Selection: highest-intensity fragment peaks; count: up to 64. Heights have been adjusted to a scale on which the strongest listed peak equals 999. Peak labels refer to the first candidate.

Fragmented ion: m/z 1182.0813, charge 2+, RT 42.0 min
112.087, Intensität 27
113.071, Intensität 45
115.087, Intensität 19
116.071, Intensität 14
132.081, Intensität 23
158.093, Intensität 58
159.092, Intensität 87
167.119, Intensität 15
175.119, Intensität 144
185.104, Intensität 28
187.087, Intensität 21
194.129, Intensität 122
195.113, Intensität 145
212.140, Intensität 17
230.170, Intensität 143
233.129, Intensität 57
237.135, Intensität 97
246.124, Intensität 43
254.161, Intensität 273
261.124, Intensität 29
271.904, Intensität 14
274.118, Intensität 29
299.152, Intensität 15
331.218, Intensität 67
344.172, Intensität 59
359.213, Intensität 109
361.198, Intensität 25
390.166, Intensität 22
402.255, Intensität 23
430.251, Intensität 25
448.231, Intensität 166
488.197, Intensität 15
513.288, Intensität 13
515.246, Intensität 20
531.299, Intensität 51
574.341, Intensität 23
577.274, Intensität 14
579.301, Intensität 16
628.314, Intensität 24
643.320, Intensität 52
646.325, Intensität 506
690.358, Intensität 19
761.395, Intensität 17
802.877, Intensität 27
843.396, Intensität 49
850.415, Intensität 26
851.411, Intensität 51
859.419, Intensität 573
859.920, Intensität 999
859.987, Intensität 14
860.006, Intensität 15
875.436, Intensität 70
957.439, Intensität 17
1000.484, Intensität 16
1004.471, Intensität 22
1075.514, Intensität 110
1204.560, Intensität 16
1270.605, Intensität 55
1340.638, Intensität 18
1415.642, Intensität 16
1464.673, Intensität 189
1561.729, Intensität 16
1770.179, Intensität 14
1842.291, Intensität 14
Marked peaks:
175.119 y1 +R
361.198 y2 +W
448.231 y3 +S
577.274 y4 +E
690.358 y5 +I
761.395 y6 +A
875.436 y7 +N
1075.514 y9 +AE
1204.560 y10 +E
1464.673 y12 +PY
859.419 y14^2 +PR
359.213 b1 +[TMT6plex]-E
430.251 b2 +A
531.299 b3 +T
646.325 b4 +D
158.093 y1-NH3
344.172 y2-NH3
850.415 y14-H2O^2
513.288 b3-H2O
628.314 b4-H2O
331.218 a1
402.255 a2
233.129 int. PY-CO
246.124 int. SW-CO
254.161 int. PR
261.124 int. PY
274.118 int. SW
390.166 int. PYE
643.320 int. PRPYE
112.087 immonium R-NH3
159.092 immonium W
230.170 whole tag
859.920 y14^2 M+1
Sequence: [TMT6plex]-EATDPRPYEAENAIESWR, 99%
Modified residues: a TMT 6/10/11-plex tag on the N-terminus; Precursor mass error: +3.7 ppm; Explained intensity: 80%; Backbone bonds with an ion: 14 of 17; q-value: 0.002; Source protein: F-actin-capping protein subunit alpha-2 (Capza2, P47754); Taxon: Mus musculus; Precursor neutral mass: 2362.148 Da

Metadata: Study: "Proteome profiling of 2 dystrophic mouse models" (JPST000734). The sample comes from Mus musculus. Conditions of this sample: strain: C57BL/6 background; material: tibialis anterior muscle; health: mixed: healthy and Duchenne muscular dystrophy models; time: 80 weeks of age; multiplexed genotypes: wild type, mdx, mdx52 (3 mice each); fraction: IEF fraction 28. Digestion protease: trypsin. MS2 spectra: HCD, acquired on Q Exactive.